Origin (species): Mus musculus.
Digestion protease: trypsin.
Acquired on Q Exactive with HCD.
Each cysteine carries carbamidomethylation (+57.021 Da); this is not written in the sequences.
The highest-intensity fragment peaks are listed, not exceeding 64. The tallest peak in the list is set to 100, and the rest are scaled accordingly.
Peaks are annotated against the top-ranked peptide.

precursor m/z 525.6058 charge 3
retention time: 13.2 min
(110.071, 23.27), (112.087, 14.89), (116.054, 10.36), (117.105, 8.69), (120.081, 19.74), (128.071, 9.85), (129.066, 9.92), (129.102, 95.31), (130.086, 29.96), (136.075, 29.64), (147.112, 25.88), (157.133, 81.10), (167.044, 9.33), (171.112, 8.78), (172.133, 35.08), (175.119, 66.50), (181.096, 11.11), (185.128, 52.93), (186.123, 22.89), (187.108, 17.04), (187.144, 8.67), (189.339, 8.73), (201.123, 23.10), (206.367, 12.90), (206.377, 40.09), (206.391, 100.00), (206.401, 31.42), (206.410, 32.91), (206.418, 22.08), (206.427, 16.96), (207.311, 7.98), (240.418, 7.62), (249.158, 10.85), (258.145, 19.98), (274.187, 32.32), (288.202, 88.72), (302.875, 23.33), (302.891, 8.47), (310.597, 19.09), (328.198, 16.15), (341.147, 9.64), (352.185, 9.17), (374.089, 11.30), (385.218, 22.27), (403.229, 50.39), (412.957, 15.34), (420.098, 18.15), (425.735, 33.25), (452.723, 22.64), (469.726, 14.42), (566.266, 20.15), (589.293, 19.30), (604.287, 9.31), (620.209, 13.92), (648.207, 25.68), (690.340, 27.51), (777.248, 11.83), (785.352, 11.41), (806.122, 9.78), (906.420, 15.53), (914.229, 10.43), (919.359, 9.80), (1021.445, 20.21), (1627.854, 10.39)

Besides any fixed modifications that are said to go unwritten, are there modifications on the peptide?
Yep: deamidation on N13.

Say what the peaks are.
y_1 (175.119), y_2 (288.202), y_3 (403.229), y_5 (589.293), y_6 (690.340), y_8 (906.420), y_9 (1021.445), b_2 (185.128), y_3-H2O (385.218), y_10-H2O^2 (566.266), a_2 (157.133), imm. R-NH3 (112.087)

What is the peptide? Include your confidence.
ALLAGKDSETGEN[+0.9840]IR (99%)

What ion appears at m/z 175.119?
The peak at m/z 175.119 comes from y_1, that is, the last residue (R), charge 1+.

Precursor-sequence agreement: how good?
The error is +0.5 ppm relative to the theoretical m/z of 525.6055.

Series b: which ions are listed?
b2.

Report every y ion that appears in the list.
y1, y2, y3, y5, y6, y8 and y9.